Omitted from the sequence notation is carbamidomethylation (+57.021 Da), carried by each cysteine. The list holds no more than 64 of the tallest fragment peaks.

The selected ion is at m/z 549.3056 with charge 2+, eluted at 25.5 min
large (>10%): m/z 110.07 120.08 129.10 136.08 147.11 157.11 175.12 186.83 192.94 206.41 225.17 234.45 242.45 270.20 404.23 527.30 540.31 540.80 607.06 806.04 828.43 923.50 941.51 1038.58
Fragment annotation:
- 175.12: y1 +R
- 404.23: y4 +SAA
- 828.43: y8
- 941.51: y9 +L
- 270.20: b2 +RL
- 923.50: b9
- 157.11: y1-H2O
- 540.31: p-H2O++
- 540.80: p-NH3++
Peptide candidates:
- RLPTPESAAR (probable)
Modifications: none
Chemical formula: C46H80N16O15
Precursor mass error: -2.1 ppm
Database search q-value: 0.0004
Source protein: TLC domain-containing protein 2 (TLCD2, A6NGC4)
Precursor neutral mass: 1096.597 Da
Order not shown by the fragments: P3-E6, S7-A9

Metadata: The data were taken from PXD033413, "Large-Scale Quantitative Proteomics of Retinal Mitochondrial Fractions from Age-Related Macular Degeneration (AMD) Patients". The sample originates from Homo sapiens. Experimental condition: material: retinal pigment epithelium, organelle-enriched fraction; clinical group: early AMD (Minnesota Grading System stage 2). Proteolysis was carried out with trypsin. The peptides were measured on Orbitrap Fusion Lumos.